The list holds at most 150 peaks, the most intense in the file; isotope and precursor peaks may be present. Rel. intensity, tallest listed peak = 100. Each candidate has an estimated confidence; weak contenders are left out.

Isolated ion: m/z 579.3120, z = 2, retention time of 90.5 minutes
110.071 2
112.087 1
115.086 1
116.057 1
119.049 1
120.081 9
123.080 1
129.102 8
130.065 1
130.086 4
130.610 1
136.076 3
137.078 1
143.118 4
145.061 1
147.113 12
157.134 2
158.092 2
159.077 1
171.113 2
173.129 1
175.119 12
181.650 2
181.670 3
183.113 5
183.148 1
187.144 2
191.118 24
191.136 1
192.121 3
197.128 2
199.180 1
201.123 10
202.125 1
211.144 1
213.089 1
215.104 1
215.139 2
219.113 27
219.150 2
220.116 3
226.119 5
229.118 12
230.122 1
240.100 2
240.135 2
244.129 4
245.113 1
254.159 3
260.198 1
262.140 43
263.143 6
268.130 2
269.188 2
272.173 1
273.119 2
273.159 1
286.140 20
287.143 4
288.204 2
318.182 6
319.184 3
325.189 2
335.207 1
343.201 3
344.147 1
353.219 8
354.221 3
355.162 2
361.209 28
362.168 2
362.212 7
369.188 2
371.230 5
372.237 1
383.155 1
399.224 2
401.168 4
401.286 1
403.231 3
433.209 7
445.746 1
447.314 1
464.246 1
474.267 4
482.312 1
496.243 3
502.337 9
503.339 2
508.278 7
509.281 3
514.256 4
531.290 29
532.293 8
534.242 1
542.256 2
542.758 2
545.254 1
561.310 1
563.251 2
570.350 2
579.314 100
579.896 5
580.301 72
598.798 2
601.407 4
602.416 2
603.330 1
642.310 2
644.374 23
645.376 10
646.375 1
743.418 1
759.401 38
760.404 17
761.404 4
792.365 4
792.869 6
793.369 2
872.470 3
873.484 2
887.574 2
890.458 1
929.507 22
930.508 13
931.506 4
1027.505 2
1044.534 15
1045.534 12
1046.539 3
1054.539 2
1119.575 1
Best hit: LDGLDLGALDR
Match probability: 99%
Not ruled out: none
Mods: none
Chemical formula: C49H84N14O18
Calculated monoisotopic mass: 1156.6088 Da
Precursor mass error: +0.6 ppm
Intensity explained: 47%
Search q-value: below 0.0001
Protein match: Possible acyl-CoA dehydrogenase FadE36 (fadE36, O69727)
Location: 7-17
Taxon: Mycobacterium tuberculosis
Precursor neutral mass: 1156.609 Da
Matched peaks: 112.087 R-NH3 immonium, 158.092 y1-NH3, 175.119 y1, 201.123 a2, 202.125 a2 isotope, 229.118 b2, 230.122 b2 isotope, 268.130 b3-H2O, 273.119 y2-NH3, 286.140 b3, 287.143 b3 isotope, 371.230 a4, 399.224 b4, 401.168 int(DGLD), 403.231 y3, 474.267 y4, 496.243 b5-H2O, 514.256 b5, 531.290 y5, 532.293 y5 isotope, 579.314 p^2+, 644.374 y6, 645.376 y6 isotope, 646.375 y6 2nd isotope, 759.401 y7, 760.404 y7 isotope, 761.404 y7 2nd isotope, 929.507 y9, 930.508 y9 isotope, 931.506 y9 2nd isotope, 1027.505 y10-NH3, 1044.534 y10, 1045.534 y10 isotope, 1046.539 y10 2nd isotope

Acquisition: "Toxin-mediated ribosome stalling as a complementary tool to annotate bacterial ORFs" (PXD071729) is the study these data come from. Sample source (organism): Mycobacterium tuberculosis H37Rv. Protease for the digest: trypsin. What were the spectra measured on? Orbitrap Eclipse.